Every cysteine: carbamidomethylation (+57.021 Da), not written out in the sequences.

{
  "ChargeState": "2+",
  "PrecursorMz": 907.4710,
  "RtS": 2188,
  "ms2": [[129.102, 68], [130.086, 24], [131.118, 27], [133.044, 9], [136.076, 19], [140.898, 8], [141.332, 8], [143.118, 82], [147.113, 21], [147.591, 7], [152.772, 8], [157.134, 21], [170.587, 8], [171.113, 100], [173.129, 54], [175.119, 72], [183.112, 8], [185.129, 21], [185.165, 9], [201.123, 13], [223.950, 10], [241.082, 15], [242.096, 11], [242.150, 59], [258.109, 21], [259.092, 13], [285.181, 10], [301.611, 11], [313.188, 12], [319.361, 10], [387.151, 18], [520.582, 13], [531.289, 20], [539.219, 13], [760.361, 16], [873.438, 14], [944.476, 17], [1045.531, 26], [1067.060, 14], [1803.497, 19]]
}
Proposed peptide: VAIQEEVTALNDELNR (confidence 90%)
Mods: none
Theoretical neutral mass: 1812.9218 Da
Cleavages seen: 7 of 15
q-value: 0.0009
Measured neutral mass: 1812.927 Da
Residues the ladder does not order: V1-A2, I3-V7, N11-D12, E13-N15
Peak identities: a2 at 143.118, b2 at 171.113, y1 at 175.119, internal AIQ at 313.188, internal QEE at 387.151, y4 at 531.289, y6 at 760.361, y7 at 873.438, y8 at 944.476, y9 at 1045.531

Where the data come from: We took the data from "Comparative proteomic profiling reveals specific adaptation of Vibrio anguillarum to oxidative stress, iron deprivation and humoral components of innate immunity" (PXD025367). Source species: Vibrio anguillarum. Proteins were proteolysed with trypsin. Fragmentation by HCD; spectra measured on Q Exactive.